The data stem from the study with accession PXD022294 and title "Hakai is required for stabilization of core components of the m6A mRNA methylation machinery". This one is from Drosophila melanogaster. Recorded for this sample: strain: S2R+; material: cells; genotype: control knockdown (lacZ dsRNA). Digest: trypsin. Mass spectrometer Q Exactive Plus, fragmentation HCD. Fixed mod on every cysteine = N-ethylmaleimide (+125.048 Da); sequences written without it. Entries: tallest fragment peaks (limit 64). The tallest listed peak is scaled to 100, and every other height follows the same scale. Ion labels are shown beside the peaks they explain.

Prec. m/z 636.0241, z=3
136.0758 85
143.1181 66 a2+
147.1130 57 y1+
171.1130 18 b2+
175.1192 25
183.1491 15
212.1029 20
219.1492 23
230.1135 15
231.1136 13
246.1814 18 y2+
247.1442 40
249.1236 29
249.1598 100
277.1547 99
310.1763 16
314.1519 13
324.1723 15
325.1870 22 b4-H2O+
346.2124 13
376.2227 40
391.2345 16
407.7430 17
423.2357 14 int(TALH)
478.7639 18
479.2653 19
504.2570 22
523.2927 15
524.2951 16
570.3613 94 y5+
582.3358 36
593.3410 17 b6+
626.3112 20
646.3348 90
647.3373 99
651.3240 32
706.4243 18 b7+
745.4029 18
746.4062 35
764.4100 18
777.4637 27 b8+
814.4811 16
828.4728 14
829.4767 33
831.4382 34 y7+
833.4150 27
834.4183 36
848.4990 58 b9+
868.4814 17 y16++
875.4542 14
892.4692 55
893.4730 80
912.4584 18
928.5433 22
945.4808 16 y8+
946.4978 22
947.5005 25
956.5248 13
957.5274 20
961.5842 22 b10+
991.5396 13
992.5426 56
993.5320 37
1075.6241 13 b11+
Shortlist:
  GLTALHIAALNNM[Oxidation]PNLVK 0.99
Elemental formula: C84H144N24O24S | Theoretical neutral mass: 1905.0506 Da | Error: -0.1 ppm | Intensity explained: 25% | Backbone bonds with an ion: 10 of 17 | Order taken from the database: G1-L2, T3-H6, N12-M13, P14-L16